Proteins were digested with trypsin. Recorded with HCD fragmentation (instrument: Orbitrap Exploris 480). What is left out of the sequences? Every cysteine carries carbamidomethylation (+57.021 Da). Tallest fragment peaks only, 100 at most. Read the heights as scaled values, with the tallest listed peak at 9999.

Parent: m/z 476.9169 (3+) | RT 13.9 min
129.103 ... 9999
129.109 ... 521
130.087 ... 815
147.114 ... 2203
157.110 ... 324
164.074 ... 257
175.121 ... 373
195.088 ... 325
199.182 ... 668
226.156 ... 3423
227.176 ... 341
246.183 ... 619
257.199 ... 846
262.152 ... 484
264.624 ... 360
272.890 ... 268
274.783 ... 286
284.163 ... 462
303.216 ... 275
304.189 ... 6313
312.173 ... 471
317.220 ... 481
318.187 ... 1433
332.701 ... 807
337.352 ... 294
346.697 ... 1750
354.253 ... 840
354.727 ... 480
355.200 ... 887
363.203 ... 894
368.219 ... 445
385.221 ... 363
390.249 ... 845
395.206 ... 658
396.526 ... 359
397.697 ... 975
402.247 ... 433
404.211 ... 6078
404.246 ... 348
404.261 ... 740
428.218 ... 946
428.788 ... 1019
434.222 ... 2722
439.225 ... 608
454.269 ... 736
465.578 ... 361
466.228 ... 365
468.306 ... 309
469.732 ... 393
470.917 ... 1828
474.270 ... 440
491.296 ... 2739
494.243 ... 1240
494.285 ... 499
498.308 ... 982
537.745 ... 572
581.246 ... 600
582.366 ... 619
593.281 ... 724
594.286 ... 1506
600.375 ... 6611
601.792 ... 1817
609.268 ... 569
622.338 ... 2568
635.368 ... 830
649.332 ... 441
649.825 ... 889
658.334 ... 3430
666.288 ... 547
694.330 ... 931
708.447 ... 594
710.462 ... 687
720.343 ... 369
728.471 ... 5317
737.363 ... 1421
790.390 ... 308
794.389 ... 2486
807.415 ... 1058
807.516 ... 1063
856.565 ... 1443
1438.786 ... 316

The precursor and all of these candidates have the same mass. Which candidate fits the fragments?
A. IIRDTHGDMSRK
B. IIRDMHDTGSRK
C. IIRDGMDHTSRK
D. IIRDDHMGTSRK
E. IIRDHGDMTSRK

E, which is IIRDHGDMTSRK. Matching the b and y ions to the spectrum gives 8 for A, 8 for B, 10 for C, 10 for D and 19 for E.

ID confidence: secure
Fragment ions: y1-H2O 129.103, b7++ 404.211, y11++ 658.334, y4 491.296, y5 622.338, y7 794.389, y1 147.114, precursor-H2O+++ 470.917, y10++ 601.792, b6++ 346.697, b5++ 318.187, y6 737.363, b7 807.415, b4 498.308, y7++ 397.697, y11-NH3++ 649.825, y3 390.249, b5 635.368, y1-NH3 130.087, y10-NH3++ 593.281, a2 199.182, b7-H2O++ 395.206, y11+++ 439.225, y11-H2O++ 649.332, y4-NH3 474.270, b8++ 469.732, y6-NH3 720.343, y8++ 466.228, int IRD 385.221, b2 227.176, b7-NH3 790.390, y2 303.216